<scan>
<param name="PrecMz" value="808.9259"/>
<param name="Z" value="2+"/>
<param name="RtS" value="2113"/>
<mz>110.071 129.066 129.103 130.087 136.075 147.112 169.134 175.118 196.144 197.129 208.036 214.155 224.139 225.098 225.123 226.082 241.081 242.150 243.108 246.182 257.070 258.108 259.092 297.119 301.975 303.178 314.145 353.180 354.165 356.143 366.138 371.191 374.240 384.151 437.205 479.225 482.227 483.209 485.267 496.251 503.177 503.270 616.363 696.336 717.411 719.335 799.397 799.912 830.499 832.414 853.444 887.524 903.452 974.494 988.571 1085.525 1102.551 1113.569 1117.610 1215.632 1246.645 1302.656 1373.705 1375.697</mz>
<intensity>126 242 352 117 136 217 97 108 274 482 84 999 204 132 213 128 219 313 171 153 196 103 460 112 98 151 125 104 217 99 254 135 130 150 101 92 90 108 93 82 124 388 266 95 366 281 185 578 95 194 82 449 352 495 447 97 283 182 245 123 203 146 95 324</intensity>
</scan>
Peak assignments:
m/z 147.112: y1
m/z 246.182: y2
m/z 374.240: y3
m/z 616.363: y5
m/z 717.411: y6
m/z 830.499: y7
m/z 887.524: y8
m/z 988.571: y9
m/z 1117.610: y10
m/z 1246.645: y11
m/z 1375.697: y12
m/z 242.150: b2
m/z 371.191: b3
m/z 129.103: y1-H2O
m/z 130.087: y1-NH3
m/z 485.267: y4-H2O
m/z 224.139: b2-H2O
m/z 225.123: b2-NH3
m/z 353.180: b3-H2O
m/z 354.165: b3-NH3
m/z 482.227: b4-H2O
m/z 483.209: b4-NH3
m/z 214.155: a2
m/z 799.912: p-H2O++
m/z 241.081: EE-H2O internal
m/z 258.108: EQ internal
m/z 259.092: EE internal
Possible identities:
1) QIEEETGLTIEQVK (prob. 99%)
Modified residues: none | Molecular formula: C69H117N17O27 | Mass error: +4.2 ppm | Share of listed intensity explained: 52% | Measured neutral mass: 1615.837 Da | Stretches of unproven order: Q1-I2, I10-E11

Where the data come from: The proteins had been digested by trypsin. Precursors were fragmented using HCD; instrument: Q Exactive.